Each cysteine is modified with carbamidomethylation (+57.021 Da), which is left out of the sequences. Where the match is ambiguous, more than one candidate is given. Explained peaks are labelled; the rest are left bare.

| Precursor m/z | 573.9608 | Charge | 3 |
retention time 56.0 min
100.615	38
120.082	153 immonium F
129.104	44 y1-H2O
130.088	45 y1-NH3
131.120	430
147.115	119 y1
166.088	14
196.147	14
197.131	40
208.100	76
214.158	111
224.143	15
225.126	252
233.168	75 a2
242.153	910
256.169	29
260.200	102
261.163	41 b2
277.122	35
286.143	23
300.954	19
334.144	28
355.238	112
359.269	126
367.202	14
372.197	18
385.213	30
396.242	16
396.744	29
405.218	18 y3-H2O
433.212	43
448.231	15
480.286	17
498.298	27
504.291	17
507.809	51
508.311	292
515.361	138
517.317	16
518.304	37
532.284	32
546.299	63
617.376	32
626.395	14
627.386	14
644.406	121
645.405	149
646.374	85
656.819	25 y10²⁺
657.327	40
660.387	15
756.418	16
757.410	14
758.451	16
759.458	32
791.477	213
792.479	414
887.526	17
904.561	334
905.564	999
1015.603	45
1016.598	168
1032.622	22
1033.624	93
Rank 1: FIFPEYVHTYFEK, probability 90%
Molecular formula: C87H114N16O21
Error: +15.2 ppm
Share of listed intensity explained: 8%
Bonds covered: 3 of 12
Species: Carnobacterium maltaromaticum
Order taken from the database: F1-I2, P4-E12

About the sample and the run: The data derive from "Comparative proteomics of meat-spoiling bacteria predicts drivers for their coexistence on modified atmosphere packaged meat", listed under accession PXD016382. Cleavage enzyme: trypsin. Acquired on Q Exactive HF-X with HCD.